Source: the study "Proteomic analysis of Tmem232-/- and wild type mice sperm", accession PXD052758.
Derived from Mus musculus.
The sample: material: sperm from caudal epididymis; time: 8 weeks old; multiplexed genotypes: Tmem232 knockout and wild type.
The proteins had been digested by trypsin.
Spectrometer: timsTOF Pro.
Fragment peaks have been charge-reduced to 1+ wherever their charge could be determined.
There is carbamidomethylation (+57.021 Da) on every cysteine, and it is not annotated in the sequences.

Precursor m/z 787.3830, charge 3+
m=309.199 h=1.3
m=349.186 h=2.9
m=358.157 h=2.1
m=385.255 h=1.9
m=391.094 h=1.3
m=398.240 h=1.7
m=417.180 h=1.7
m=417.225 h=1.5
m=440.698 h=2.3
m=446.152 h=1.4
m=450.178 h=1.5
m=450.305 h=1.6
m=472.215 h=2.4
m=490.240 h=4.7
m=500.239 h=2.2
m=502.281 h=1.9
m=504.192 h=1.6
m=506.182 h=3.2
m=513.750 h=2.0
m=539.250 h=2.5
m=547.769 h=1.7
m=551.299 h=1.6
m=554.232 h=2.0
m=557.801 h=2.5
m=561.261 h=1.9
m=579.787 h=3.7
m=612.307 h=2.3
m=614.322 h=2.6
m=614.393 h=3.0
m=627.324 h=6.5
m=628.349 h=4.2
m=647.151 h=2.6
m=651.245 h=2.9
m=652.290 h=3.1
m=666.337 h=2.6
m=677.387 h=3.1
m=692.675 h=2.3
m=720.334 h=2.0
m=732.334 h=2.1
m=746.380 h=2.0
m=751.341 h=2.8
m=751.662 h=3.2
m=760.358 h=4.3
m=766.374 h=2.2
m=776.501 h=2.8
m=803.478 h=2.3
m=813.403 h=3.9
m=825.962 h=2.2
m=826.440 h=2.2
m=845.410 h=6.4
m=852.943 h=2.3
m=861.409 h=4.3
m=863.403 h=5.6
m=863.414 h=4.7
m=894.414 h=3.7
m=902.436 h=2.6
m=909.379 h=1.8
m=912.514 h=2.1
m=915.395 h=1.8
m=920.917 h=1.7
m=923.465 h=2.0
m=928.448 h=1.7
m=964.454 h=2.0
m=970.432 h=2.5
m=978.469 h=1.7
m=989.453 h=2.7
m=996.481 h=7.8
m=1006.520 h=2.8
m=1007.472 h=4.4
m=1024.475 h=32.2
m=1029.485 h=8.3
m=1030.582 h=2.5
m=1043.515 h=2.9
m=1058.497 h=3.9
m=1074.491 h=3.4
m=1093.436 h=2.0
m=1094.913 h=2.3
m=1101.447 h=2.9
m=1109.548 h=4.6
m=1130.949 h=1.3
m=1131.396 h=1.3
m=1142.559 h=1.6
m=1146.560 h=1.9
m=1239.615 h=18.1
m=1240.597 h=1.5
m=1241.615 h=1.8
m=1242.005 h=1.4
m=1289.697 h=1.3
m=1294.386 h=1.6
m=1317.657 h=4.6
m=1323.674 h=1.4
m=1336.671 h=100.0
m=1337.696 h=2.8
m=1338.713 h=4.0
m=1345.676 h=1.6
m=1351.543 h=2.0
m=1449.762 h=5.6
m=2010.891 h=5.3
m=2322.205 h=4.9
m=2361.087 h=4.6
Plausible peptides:
1) LVCKSDASYPPITDWFWFK (0.99)
Theoretical neutral mass: 2359.1347 Da; Cleavages seen: 9 of 18; Taxon: Mus musculus; Order not shown by the fragments: L1-V2, C3-S8, F16-K19
What each peak is:
m/z 561.26: b10++
m/z 627.32: y4+
m/z 666.34: b12++
m/z 760.36: int(PITDWF)
m/z 813.40: y5+
m/z 861.41: b8+
m/z 928.45: y6+
m/z 996.48: a9+
m/z 1024.48: b9+
m/z 1029.49: y7+
m/z 1074.49: y17++
m/z 1142.56: y8+
m/z 1239.62: y9+
m/z 1336.67: y10+